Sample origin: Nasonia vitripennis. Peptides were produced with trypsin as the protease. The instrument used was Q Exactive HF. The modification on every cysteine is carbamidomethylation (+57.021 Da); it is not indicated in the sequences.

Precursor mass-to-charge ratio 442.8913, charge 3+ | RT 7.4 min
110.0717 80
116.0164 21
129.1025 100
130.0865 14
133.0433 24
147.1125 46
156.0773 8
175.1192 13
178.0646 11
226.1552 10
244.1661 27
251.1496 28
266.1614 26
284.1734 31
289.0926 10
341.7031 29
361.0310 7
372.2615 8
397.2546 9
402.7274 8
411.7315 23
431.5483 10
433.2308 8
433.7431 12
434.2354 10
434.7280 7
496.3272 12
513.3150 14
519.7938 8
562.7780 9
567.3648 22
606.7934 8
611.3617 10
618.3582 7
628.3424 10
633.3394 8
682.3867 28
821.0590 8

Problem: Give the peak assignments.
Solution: 147.1125 y1; 284.1734 y2; 397.2546 y3; 496.3272 y4; 567.3648 y5; 682.3867 y6; 341.7031 y6++; 519.7938 y9++; 289.0926 b2; 129.1025 y1-H2O; 130.0865 y1-NH3; 266.1614 y2-H2O; 133.0433 a1; 251.1496 IH internal; 110.0717 H immonium

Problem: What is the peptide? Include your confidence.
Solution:
  CQNNKDAVIHK (99%)

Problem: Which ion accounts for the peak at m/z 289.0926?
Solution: That's b2 at m/z 289.0926, in other words the first 2 residues (CQ), charge 1+.

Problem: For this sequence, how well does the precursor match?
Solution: The mass error is +0.8 ppm, as the calculated m/z is 442.8909.

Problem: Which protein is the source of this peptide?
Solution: Kielin/chordin-like protein (A0A7M7LIV6), residues 250 to 260.

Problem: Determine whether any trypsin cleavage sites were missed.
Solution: The chain stayed uncut after K5, which makes 1.